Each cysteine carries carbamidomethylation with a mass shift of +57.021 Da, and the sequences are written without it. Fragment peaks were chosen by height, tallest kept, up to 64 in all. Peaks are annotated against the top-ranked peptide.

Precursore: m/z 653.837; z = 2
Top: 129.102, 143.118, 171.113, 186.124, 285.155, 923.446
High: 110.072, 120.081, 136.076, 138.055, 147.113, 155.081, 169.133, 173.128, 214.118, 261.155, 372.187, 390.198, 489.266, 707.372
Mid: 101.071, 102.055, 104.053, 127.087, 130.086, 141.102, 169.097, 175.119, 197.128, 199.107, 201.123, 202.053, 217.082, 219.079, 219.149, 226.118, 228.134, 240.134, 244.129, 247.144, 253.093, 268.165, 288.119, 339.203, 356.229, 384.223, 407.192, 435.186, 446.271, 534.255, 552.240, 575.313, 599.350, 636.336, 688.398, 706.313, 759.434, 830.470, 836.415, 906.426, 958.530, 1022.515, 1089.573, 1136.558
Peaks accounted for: 147.113 y1 +K, 261.155 y2 +N, 390.198 y3 +E, 489.266 y4 +V, 636.336 y5 +F, 707.372 y6 +A, 836.415 y7 +E, 923.446 y8 +S, 1022.515 y9 +V, 1136.558 y10 +N, 171.113 b2 +GL, 285.155 b3 +N, 384.223 b4 +V, 129.102 y1-H2O, 130.086 y1-NH3, 244.129 y2-NH3, 372.187 y3-H2O, 906.426 y8-NH3, 143.118 a2, 356.229 a4, 186.124 int(NV-CO), 214.118 int(NV), 217.082 int(SE), 219.149 int(FV-CO), 228.134 int(LN), 247.144 int(FV), 288.119 int(SEA), 435.186 int(SEAF), 102.055 imm. E, 120.081 imm. F
Ranked matches:
- GLNVSEAFVENK - 99%
Modifications: none
Monoisotopic mass: 1305.6565 Da
Intensity explained: 68%
Bonds covered: 10 of 11
Source protein: Methyltransferase domain protein (ubiG_1, C7G9D6)
Protein's organism: Roseburia intestinalis
Precursor neutral mass: 1305.659 Da
Apparently also in the isolation window: AM(ox)MQAAIEGLTR (2+), giving 175.119 y1, 219.079 b2, 446.271 y4, 575.313 y5, 688.398 y6, 759.434 y7, 830.470 y8, 958.530 y9, 1089.573 y10

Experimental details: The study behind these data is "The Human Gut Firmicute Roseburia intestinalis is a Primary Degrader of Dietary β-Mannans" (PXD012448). Derived from Roseburia intestinalis L1-82. Experimental condition: strain: L1-82; genome: PRJNA30005; medium: YCFA with 0.5% glucose; time: mid-exponential phase. Cleaved with trypsin. Spectra were acquired by HCD fragmentation; the instrument was Q Exactive.